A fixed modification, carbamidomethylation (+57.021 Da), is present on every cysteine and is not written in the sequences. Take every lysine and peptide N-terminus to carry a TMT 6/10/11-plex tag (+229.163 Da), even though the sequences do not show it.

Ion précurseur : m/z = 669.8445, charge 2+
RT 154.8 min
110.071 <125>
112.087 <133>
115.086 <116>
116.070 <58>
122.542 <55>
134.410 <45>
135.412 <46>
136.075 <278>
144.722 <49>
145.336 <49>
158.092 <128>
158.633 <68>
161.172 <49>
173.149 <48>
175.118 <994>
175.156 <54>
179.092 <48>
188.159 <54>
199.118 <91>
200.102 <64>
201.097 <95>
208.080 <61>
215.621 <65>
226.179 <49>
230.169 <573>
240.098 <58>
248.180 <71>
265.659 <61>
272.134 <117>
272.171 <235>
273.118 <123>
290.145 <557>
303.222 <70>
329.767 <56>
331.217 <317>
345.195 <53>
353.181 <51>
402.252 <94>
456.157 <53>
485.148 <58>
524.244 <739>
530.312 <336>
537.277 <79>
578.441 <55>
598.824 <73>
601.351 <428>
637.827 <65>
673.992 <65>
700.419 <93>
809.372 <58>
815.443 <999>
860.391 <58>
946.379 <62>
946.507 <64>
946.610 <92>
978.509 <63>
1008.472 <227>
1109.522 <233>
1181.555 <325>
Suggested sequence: TAQAVDYADR, probability 99%
Chemical formula: C54[13C]4H92N15[15N]O20
Share of listed intensity explained: 67%
Source protein: Uncharacterized protein (CHLRE_01g012800v5, A8HPD5)
Species: Chlamydomonas reinhardtii
Observed mass: 1337.674 Da
Residues the ladder does not order: none
Fragment annotation:
110.071 <125> ?
112.087 <133> imm(R-NH3)
115.086 <116> ?
116.070 <58> ?
122.542 <55> ?
134.410 <45> ?
135.412 <46> ?
136.075 <278> imm(Y)
144.722 <49> ?
145.336 <49> ?
158.092 <128> y1-NH3
158.633 <68> ?
161.172 <49> ?
173.149 <48> ?
175.118 <994> y1
175.156 <54> ?
179.092 <48> ?
188.159 <54> ?
199.118 <91> ?
200.102 <64> internal AQ
201.097 <95> ?
208.080 <61> ?
215.621 <65> ?
226.179 <49> ?
230.169 <573> cleaved tag
240.098 <58> ?
248.180 <71> ?
265.659 <61> ?
272.134 <117> y2-H2O
272.171 <235> ?
273.118 <123> y2-NH3
290.145 <557> y2
303.222 <70> a1
329.767 <56> ?
331.217 <317> b1
345.195 <53> ?
353.181 <51> ?
402.252 <94> b2
456.157 <53> ?
485.148 <58> ?
524.244 <739> y4
530.312 <336> b3
537.277 <79> ?
578.441 <55> ?
598.824 <73> ?
601.351 <428> b4
637.827 <65> ?
673.992 <65> ?
700.419 <93> b5
809.372 <58> y7
815.443 <999> b6
860.391 <58> ?
946.379 <62> ?
946.507 <64> ?
946.610 <92> ?
978.509 <63> b7
1008.472 <227> y9
1109.522 <233> ?
1181.555 <325> ?

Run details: The biological material was derived from Chlamydomonas reinhardtii. Recorded for this sample: method: TMT 6-plex, Q Exactive Plus. The protein sample was treated with trypsin for digestion. Peptides were fragmented with HCD.